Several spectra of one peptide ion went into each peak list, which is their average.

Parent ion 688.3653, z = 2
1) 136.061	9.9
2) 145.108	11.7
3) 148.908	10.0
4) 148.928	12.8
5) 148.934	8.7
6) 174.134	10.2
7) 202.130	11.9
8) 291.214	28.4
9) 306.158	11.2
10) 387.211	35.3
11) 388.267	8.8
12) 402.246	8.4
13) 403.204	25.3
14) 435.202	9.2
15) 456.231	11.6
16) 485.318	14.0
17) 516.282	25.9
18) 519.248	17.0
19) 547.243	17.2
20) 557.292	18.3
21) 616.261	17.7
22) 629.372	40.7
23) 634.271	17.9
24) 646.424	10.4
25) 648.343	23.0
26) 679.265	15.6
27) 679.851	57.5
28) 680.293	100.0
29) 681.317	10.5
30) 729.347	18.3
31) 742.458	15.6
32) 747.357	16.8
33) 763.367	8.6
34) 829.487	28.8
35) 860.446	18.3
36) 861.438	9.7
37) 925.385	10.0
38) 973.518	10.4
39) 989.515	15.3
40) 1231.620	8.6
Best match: (+144.10)-GANC(+57.02)SLLINNR
Confidence: very high, 99%
Modifications: an iTRAQ 4-plex tag on the N-terminus and carbamidomethylation on C4; Formula: C53[13C]3H98N19[15N]O18S; Share of listed intensity explained: 55%; Backbone bonds with an ion: 7 of 10; Residues whose order the peaks leave open: A2-N3, N9-R11
Peak annotations: [(403.20, "y3"), (516.28, "y4"), (629.37, "y5"), (742.46, "y6"), (829.49, "y7"), (989.52, "y8"), (202.13, "b1"), (387.21, "b3"), (547.24, "b4"), (634.27, "b5"), (747.36, "b6"), (860.45, "b7"), (973.52, "b8"), (616.26, "b5-18"), (729.35, "b6-18"), (174.13, "a1"), (519.25, "a4"), (679.85, "precursor-17^2+"), (145.11, "tag ion"), (861.44, "b7 isotope")]

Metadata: Sample source (organism): Plasmodium falciparum. Which fragmentation method? HCD.